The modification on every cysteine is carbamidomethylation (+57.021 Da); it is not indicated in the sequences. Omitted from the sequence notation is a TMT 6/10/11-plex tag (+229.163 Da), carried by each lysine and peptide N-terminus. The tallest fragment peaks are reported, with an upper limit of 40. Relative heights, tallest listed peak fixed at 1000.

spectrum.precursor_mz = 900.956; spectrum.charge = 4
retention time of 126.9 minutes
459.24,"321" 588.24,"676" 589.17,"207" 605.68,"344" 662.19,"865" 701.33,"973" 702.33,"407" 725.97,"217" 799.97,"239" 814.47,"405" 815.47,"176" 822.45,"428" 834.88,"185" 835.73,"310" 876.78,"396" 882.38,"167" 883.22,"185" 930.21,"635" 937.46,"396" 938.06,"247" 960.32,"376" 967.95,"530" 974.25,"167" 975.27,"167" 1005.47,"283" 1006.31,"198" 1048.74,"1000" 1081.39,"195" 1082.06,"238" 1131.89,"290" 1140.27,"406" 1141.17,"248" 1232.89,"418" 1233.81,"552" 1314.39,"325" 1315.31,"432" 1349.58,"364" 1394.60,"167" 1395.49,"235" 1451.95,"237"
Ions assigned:
| m/z | ion |
|---|---|
| 459.24 | y4 |
| 588.24 | y5 |
| 589.17 | y5 isotope |
| 605.68 | b9++ |
| 662.19 | b10++ |
| 701.33 | y6 |
| 702.33 | y6 isotope |
| 725.97 | b11++ |
| 814.47 | y7 |
| 815.47 | y7 isotope |
| 822.45 | b20+++ |
| 834.88 | b13++ |
| 876.78 | b21+++ |
| 882.38 | b14-H2O++ |
| 960.32 | b15++ |
| 974.25 | y8 |
| 1005.47 | b24+++ |
| 1081.39 | b26+++ |
| 1140.27 | y19++ |
| 1232.89 | b20++ |
| 1314.39 | b21++ |
| 1394.60 | b22++ |
Possible identities:
1. HLGIVGECNIQFALHPTSMEYCIIEVNAR - highly likely
Mods: only the fixed ones | Calculated monoisotopic mass: 3599.7890 Da | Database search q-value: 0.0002 | Protein: Carbamoyl-phosphate synthase [ammonia], mitochondrial (Cps1, Q8C196) | Taxon: Mus musculus | Neutral mass: 3599.795 Da | Order taken from the database: H1-N9, F12-A13, L14-H15, P16-E20, N27-R29

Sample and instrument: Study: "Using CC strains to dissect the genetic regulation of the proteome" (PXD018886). The biological source of the sample is Mus musculus. Experimental condition: material: liver; strain: Collaborative Cross inbred strains (mixed); mixed: 10 Collaborative Cross mice of both sexes plus pooled reference channel. The proteins had been digested by trypsin. Instrument: Orbitrap Fusion Lumos (fragmentation by CID). Low-resolution MS/MS; allow 0.5 m/z on fragment masses.